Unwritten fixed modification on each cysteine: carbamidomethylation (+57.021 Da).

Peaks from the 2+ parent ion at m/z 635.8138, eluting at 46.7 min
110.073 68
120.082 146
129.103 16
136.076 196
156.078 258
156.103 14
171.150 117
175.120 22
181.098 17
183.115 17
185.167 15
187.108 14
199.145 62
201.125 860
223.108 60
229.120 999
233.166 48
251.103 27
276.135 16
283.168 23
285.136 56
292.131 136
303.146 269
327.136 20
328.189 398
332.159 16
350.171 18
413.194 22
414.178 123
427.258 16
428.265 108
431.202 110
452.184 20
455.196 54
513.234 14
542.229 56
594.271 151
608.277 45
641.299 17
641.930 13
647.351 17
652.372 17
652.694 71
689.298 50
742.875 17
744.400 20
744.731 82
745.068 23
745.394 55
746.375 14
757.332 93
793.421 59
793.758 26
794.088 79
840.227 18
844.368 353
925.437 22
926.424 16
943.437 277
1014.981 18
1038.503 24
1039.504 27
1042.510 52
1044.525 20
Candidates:
1. DLVVSYYQFH (confidence 0.99)
Mods: none; Elemental formula: C61H83N13O17; Calculated mass: 1269.6030 Da; Error: +7.9 ppm; Bond coverage: 8 of 9; Source protein: Sulfotransferase 4A1 (SULT4A1, Q9BR01); Neutral mass: 1269.613 Da; Order taken from the database: D1-L2
Annotation: imm. H (110.073) | imm. F (120.082) | imm. Y (136.076) | y1 (156.078) | int(VV-CO) (171.150) | int(VS) (187.108) | int(VV) (199.145) | a2 (201.125) | int(SY-CO) (223.108) | b2 (229.120) | int(SY) (251.103) | int(QF) (276.135) | y2-H2O (285.136) | int(YQ) (292.131) | y2 (303.146) | int(YY) (327.136) | b3 (328.189) | int(VSY) (350.171) | y3-H2O (413.194) | y3-NH3 (414.178) | b4 (427.258) | y3 (431.202) | int(YYQ) (455.196) | int(VSYY) (513.234) | int(SYYQ) (542.229) | y4 (594.271) | y5 (757.332) | y6 (844.368) | y7 (943.437) | y8 (1042.510)

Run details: In terms of species, the sample is from Homo sapiens. For these spectra the fragmentation method was HCD.